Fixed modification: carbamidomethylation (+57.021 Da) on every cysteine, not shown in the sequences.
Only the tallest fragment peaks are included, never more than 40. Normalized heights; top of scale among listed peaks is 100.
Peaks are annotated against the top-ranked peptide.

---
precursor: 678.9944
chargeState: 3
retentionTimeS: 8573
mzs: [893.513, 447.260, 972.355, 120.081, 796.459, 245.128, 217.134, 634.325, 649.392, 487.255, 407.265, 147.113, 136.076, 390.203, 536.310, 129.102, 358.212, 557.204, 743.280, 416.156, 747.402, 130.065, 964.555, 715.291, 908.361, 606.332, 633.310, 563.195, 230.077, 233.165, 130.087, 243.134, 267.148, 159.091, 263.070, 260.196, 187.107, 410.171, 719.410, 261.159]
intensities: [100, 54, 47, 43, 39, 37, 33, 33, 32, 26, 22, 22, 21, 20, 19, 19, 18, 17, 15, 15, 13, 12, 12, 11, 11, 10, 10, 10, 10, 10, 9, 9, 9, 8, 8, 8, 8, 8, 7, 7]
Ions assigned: Imm-F at 120.081, y1-H2O at 129.102, y1-NH3 at 130.087, y1 at 147.113, Imm-W at 159.091, int PF-CO at 217.134, int GGD at 230.077, int FI-CO at 233.165, int IE at 243.134, int PF at 245.128, y2 at 260.196, int FI at 261.159, int DM[+15.9949] at 263.070, a2 at 267.148, int PFI at 358.212, int FIE at 390.203, y3 at 407.265, b3 at 410.171, int WGGD at 416.156, y7++ at 447.260, int PFIE at 487.255, y4 at 536.310, b4 at 557.204, int PFIEF at 634.325, y5 at 649.392, a5 at 715.291, b5 at 743.280, int PFIEFL at 747.402, y6 at 796.459, y7 at 893.513, b8-CH4SO at 908.361, y8 at 964.555, b8 at 972.355
ID: FFDM[+15.9949]WGGDVAPFIEFLK
Probability correct: 0.99
Runners-up: nothing close
Mods: oxidation on M4; Elemental formula: C100H135N19O25S; Calculated mass: 2033.9597 Da; Mass error: +0.8 ppm; Share of listed intensity explained: 90%; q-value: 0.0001; Precursor neutral mass: 2033.961 Da; Residues whose order the peaks leave open: F1-D3, G6-D8

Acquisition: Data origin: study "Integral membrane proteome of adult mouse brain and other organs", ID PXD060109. The sample analysed here came from Mus musculus. Experimental condition: genotype: wild type; material: intestine; extract: integral membrane fraction (carbonate-extracted); time: adult. Cleavage enzyme: trypsin.